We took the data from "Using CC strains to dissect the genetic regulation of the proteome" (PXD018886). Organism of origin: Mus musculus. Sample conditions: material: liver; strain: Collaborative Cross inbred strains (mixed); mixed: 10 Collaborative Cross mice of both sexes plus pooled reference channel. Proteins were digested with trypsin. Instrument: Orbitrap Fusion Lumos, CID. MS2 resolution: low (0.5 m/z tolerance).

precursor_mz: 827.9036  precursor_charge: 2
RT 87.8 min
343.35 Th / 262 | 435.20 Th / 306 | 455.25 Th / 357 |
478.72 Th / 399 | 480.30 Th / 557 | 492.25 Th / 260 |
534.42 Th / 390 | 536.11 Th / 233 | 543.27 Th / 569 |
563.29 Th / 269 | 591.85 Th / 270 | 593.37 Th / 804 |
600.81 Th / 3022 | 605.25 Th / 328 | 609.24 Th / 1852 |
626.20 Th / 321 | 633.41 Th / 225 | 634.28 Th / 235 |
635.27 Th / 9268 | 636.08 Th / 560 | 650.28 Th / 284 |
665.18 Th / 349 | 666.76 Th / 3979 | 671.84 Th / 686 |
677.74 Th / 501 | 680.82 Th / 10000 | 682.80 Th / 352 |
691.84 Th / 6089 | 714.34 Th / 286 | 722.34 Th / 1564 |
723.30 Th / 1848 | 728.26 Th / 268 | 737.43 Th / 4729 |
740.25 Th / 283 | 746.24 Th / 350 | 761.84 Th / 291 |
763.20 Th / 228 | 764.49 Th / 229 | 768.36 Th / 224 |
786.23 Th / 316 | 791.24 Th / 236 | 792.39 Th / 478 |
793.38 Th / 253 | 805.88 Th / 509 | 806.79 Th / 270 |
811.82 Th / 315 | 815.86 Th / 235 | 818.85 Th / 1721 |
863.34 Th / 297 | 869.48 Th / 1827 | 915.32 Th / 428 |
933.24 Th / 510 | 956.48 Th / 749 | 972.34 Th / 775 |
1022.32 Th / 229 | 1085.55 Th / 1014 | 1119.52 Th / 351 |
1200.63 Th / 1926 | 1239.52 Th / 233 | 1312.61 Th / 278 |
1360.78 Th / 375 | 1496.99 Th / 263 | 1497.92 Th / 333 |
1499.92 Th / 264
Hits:
1. (tmt)-IHLEFSEDC(cam)LY - 0.99
Formula: C72[13C]4H112N15[15N]O23S | Calculated monoisotopic mass: 1653.7911 Da | Taxon: Mus musculus | Cleavage: one end was not made by the enzyme
Explained peaks: 343.35 b1 | 455.25 y3 | 480.30 b2 | 593.37 b3 | 600.81 b8++ | 680.82 b9++ | 722.34 b4 | 737.43 b10++ | 768.36 y6-H2O | 786.23 y6 | 818.85 prec-H2O++ | 869.48 b5 | 915.32 y7-H2O | 933.24 y7 | 956.48 b6 | 1085.55 b7 | 1200.63 b8 | 1312.61 y10